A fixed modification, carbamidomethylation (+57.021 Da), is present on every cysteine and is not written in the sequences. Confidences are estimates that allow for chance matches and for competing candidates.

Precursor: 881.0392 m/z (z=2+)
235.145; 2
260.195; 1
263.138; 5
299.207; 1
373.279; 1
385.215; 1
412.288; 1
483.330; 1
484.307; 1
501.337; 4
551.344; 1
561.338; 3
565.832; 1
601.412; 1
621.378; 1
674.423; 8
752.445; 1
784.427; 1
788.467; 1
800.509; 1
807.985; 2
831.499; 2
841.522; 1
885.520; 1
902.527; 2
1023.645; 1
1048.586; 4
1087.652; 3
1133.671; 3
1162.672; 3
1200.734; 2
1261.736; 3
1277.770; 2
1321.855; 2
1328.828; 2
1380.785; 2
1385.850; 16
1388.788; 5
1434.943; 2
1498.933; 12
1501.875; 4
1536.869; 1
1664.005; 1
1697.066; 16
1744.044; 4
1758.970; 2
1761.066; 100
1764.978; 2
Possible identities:
  VYIGKLNM[Oxidation]ILVQILK - confident
Modified residues: oxidation on M8
Monoisotopic mass: 1760.0634 Da
Share of listed intensity explained: 78%
Backbone bonds with an ion: 12 of 14
Protein's organism: Mus musculus
Order taken from the database: M8-I9, L10-V11
Labelled peaks: 235.145 [a2] | 260.195 [y2] | 263.138 [b2] | 299.207 [int(IGK)] | 373.279 [y3] | 412.288 [int(IGKL)] | 483.330 [y4-H2O] | 484.307 [y4-NH3] | 501.337 [y4] | 561.338 [b5] | 674.423 [b6] | 788.467 [b7] | 807.985 [b14^2] | 831.499 [y14^2] | 1023.645 [y9-CH4SO] | 1048.586 [b9] | 1087.652 [y9] | 1200.734 [y10] | 1321.855 [y12-CH4SO] | 1328.828 [y11] | 1385.850 [y12] | 1388.788 [b12] | 1434.943 [y13-CH4SO] | 1498.933 [y13] | 1501.875 [b13] | 1761.066 [precursor]

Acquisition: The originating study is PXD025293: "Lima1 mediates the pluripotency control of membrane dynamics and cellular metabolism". The origin of the sample is Mus musculus. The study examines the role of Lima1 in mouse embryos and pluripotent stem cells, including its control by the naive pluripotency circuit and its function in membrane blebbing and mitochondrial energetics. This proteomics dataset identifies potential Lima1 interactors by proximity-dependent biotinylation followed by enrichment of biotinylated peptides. Proteins were digested with trypsin. The peptides were measured on timsTOF Pro. Charge deconvolution was applied to those fragments whose charge was readable.